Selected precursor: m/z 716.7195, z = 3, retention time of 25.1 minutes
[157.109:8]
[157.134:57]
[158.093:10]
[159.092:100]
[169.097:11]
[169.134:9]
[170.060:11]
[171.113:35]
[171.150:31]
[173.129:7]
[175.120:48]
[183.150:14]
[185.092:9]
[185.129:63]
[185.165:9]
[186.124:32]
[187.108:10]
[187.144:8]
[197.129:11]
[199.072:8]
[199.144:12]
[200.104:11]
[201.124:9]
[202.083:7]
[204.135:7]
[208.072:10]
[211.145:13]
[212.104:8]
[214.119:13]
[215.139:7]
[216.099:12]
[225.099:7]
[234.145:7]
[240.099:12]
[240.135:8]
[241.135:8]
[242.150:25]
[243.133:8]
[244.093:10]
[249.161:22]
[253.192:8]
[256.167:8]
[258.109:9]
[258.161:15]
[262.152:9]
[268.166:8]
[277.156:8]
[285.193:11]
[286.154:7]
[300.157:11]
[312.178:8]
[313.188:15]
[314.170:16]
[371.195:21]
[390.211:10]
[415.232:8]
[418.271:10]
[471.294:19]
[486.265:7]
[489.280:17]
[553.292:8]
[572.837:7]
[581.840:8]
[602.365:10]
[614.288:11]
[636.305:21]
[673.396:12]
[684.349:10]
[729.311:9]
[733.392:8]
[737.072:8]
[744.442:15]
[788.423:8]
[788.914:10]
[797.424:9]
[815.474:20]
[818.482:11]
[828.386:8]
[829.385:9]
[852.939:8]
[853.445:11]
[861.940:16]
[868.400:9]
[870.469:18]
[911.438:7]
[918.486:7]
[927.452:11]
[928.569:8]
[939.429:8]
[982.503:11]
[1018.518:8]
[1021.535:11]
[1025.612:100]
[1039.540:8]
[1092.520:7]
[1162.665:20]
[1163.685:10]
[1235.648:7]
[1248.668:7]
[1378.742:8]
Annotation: [(175.120, "y1"), (390.211, "y4"), (489.280, "y5"), (602.365, "y6"), (673.396, "y7"), (744.442, "y8"), (815.474, "y9"), (928.569, "y10"), (1025.612, "y11"), (1162.665, "y12"), (581.840, "y12(2+)"), (1378.742, "y14"), (733.392, "y15(2+)"), (797.424, "y16(2+)"), (861.940, "y17(2+)"), (918.486, "y18(2+)"), (982.503, "y20(2+)"), (185.129, "b2"), (256.167, "b3"), (313.188, "b4"), (157.109, "y1-H2O"), (158.093, "y1-NH3"), (286.154, "y3-NH3"), (572.837, "y12-H2O(2+)"), (788.423, "y16-H2O(2+)"), (788.914, "y16-NH3(2+)"), (852.939, "y17-H2O(2+)"), (157.134, "a2"), (285.193, "a4"), (200.104, "AAG internal"), (214.119, "AAA internal"), (216.099, "SGA internal"), (300.157, "GLE internal"), (371.195, "LEQ internal"), (853.445, "y17-H2O(2+)+i")]
Putative peptide: LAAGLEQSSEHPLAAAIVSGAR
Assignment confidence: firm, 99%
PTMs: none
Precursor mass error: +1.5 ppm
Share of listed intensity explained: 43%
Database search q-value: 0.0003
Taxon: Nitrospira moscoviensis
Residues the ladder does not order: L1-A2, S9-E10, S19-A21
Probably mixed in: GIAVDQNDGSVYVVDMGNHR/3 at m/z 716.01, with b2 171.113, b3 242.150, y2 312.178, y5 614.288, y6 729.311, y8 927.452

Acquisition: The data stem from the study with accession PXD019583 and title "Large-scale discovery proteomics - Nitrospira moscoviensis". Sample source (organism): Nitrospira moscoviensis. Conditions of this sample: strain: M-1; genome: NZ_CP011801.1; material: cells; medium: NOB mineral salts medium with nitrite; setting: membrane bioreactor, steady state; extract: membrane protein fraction (DDM solubilised). Proteins were proteolysed with trypsin. Instrument = Q Exactive.